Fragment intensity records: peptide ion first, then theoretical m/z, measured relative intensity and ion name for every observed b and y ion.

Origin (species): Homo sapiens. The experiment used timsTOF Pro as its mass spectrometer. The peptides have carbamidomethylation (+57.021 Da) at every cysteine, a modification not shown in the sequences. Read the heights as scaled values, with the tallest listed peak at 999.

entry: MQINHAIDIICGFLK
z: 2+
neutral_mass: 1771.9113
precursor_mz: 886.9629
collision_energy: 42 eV
peak_mz: [260.106,260.197,373.190,407.265,464.287,487.233,624.292,624.317,695.329,737.401,808.413,850.486,923.440,965.512,1036.524,1078.597,1149.609,1149.634,1286.693,1309.639,1366.661,1400.735]
height: [426,398,361,231,435,407,860,860,860,111,407,999,278,342,462,231,111,453,268,213,204,250]
label: ["b(2)","y(2)","b(3)","y(3)","y(4)","b(4)","b(5)","y(5)","b(6)","y(6)","b(7)","y(7)","b(8)","y(8)","b(9)","y(9)","b(10)","y(10)","y(11)","b(11)","b(12)","y(12)"]

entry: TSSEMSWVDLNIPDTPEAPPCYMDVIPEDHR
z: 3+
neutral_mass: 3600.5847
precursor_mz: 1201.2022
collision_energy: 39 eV
peak_mz: [312.178,536.202,556.247,623.234,653.300,766.337,766.384,809.313,814.863,850.382,908.382,963.430,1013.953,1119.993,1136.493,1176.535,1233.557,1250.536,1347.612,1363.620,1397.147,1490.186,1533.702,1599.223]
height: [608,161,189,203,999,454,328,91,440,314,147,70,335,391,140,335,168,384,328,168,77,77,175,377]
label: ["y(2)","b(5)","y(4)","b(6)","y(5)","y(12)^2","y(6)","b(7)","y(13)^2","y(14)^2","b(8)","y(16)^2","y(17)^2","y(19)^2","b(10)","y(20)^2","y(21)^2","b(11)","y(23)^2","b(12)","y(24)^2","y(25)^2","y(26)^2","y(27)^2"]

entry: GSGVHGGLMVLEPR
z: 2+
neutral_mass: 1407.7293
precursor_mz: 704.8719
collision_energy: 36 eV
peak_mz: [272.172,301.151,401.214,438.210,495.231,514.298,552.253,613.367,665.337,744.407,796.377,857.491,895.445,914.513,971.534,1008.530,1108.593,1137.572]
height: [956,290,333,999,246,984,492,767,521,362,550,565,724,565,927,145,420,362]
label: ["y(2)","b(4)","y(3)","b(5)","b(6)","y(4)","b(7)","y(5)","b(8)","y(6)","b(9)","y(7)","b(10)","y(8)","y(9)","b(11)","y(10)","b(12)"]